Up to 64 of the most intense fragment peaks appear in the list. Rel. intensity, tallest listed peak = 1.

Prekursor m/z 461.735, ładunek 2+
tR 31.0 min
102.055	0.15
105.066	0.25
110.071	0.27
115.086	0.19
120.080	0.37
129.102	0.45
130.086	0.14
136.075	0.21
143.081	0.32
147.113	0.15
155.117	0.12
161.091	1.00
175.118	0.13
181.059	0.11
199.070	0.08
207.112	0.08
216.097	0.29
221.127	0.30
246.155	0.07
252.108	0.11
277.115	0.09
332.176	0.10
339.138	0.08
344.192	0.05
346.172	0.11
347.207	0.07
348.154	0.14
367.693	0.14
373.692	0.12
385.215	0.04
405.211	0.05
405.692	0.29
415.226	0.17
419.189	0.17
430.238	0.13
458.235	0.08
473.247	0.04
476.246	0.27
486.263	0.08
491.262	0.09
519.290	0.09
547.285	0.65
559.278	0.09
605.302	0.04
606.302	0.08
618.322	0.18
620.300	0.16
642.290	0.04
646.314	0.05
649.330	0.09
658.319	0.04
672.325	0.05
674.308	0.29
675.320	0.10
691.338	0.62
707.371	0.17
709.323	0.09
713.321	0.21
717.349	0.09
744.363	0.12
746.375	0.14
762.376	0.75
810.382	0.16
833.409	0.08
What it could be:
#1 SQKFEAAAA 99%
Modifications: none; Matched intensity: 46%; Cleavages seen: 7 of 8; Organism: Vibrio cholerae
Marked peaks: imm. E (102.055); imm. F (120.080); y(2)-H2O (143.081); y(2) (161.091); b(2)-NH3 (199.070); b(2) (216.097); b(3) (344.192); b(6)(2+) (346.172); internal FEA (348.154); internal KFE (405.211); internal FEAA (419.189); b(4)-H2O (473.247); internal KFEA (476.246); b(4) (491.262); b(5) (620.300); b(6)-NH3 (674.308); b(6) (691.338); y(7) (707.371); b(7)-H2O (744.363); b(7) (762.376); b(8) (833.409)

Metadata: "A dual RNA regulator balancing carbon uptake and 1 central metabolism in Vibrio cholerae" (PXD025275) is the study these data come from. The sample under study is from Vibrio cholerae O1 biovar El Tor str. N16961. Recorded for this sample: material: cell lysate immunoprecipitate; genotype: wild type with SPA-tagged vcdP over-expression plasmid; treatment: anti-FLAG pull-down; medium: LB; time: mid-log phase. Digest: trypsin. Fragmentation was carried out by HCD, with Q Exactive Plus as the instrument.